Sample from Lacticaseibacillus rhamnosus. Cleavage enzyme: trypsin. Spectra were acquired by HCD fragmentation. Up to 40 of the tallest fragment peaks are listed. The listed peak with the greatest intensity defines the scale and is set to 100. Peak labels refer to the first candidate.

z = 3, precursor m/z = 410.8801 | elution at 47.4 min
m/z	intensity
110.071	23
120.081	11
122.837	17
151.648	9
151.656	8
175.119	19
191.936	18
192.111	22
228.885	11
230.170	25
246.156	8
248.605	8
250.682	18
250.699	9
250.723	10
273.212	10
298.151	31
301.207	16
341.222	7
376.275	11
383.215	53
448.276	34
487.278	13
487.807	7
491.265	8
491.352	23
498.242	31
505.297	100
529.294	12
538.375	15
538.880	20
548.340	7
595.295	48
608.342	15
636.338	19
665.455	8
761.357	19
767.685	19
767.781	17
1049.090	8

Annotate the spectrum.
* 175.119 = y1 +R
* 246.156 = y2 +A
* 383.215 = y3 +H
* 192.111 = y3++
* 498.242 = y4 +D
* 595.295 = y5 +P
* 298.151 = y5++
* 301.207 = b1 +[+229.1629]-A
* 448.276 = b2 +F
* 505.297 = b3 +G
* 636.338 = b4 +M
* 273.212 = a1
* 608.342 = a4
* 110.071 = immonium H
* 120.081 = immonium F
* 230.170 = cleaved tag

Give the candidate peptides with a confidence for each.
[+229.1629]-AFGMPDHAR
Est. probability: 0.99

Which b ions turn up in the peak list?
b1, b2, b3 and b4.

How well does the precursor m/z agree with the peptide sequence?
Referenced to the computed m/z of 410.8799, the error is +0.5 ppm.